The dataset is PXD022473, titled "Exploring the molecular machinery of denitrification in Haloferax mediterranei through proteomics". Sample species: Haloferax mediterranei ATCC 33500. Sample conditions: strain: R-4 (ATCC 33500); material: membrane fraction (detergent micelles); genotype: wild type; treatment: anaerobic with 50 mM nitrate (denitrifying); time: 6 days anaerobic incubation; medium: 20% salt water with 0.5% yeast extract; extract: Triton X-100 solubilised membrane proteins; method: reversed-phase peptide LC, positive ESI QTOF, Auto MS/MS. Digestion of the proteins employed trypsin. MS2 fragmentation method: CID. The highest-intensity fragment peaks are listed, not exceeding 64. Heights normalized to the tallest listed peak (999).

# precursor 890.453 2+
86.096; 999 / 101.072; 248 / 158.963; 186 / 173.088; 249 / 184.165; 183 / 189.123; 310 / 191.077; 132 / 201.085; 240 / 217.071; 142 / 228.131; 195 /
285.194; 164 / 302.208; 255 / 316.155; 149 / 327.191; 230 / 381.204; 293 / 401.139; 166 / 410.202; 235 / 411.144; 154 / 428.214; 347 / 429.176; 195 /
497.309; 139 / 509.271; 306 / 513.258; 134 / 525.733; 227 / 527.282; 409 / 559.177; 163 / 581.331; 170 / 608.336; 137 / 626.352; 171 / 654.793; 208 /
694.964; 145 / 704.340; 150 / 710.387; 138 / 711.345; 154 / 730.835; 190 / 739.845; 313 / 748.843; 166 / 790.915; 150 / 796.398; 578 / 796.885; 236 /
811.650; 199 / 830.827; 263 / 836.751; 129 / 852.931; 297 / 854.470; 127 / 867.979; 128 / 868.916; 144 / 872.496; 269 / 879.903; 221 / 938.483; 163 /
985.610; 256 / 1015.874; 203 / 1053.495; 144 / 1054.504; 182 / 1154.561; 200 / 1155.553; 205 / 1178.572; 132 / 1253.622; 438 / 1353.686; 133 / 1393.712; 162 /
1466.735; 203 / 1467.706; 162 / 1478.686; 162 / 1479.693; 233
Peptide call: no peptide assigned
Measured neutral mass: 1778.891 Da